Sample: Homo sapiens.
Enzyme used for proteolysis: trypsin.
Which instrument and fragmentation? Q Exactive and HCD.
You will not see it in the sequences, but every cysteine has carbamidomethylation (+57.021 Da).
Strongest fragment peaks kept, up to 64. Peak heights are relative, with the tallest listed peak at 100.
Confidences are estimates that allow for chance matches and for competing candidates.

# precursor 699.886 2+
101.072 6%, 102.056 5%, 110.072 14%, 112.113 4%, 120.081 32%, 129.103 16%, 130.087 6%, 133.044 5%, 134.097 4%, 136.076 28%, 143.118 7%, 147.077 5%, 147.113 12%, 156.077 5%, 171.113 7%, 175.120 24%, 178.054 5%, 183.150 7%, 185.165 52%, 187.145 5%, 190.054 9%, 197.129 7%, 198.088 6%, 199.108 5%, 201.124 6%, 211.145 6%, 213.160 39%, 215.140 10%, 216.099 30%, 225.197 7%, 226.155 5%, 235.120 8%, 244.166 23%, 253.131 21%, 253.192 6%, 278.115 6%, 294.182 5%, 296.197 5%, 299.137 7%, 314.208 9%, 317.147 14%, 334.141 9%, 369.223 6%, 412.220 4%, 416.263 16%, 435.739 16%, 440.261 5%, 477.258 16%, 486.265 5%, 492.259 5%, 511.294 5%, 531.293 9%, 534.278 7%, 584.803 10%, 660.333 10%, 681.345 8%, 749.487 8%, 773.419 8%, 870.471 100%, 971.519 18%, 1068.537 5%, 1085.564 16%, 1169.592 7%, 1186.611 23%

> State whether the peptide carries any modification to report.
No, there is none to report.

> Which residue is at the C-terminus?
It is arginine (R).

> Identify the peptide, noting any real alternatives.
VLTNTPLEDQLR
Assignment confidence: very high

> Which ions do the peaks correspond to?
Q immonium	101.072
E immonium	102.056
internal TP-CO	171.113
y_1	175.120
internal PL-CO	183.150
a_2	185.165
internal LT-CO	187.145
internal LT-H2O	197.129
internal TN-H2O	198.088
internal TP	199.108
internal PL	211.145
b_2	213.160
internal LT	215.140
internal TN	216.099
b_3-H2O	296.197
internal TNT-H2O	299.137
b_3	314.208
internal TNT	317.147
y_3	416.263
y_7++	435.739
y_8-H2O++	477.258
y_8++	486.265
b_5-H2O	511.294
y_4	531.293
y_9-H2O++	534.278
y_10-H2O++	584.803
y_5	660.333
y_6	773.419
y_7	870.471
y_8	971.519
y_9-NH3	1068.537
y_9	1085.564
y_10-NH3	1169.592
y_10	1186.611

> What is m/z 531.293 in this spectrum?
At m/z 531.293 the ion is y_4, which denotes the last 4 residues (DQLR), charge 1+.

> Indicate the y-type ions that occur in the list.
y1, y3, y4, y5, y6, y7, y8, y9 and y10.

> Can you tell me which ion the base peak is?
The peak at m/z 870.471 is y_7: the last 7 residues (PLEDQLR), charge 1+.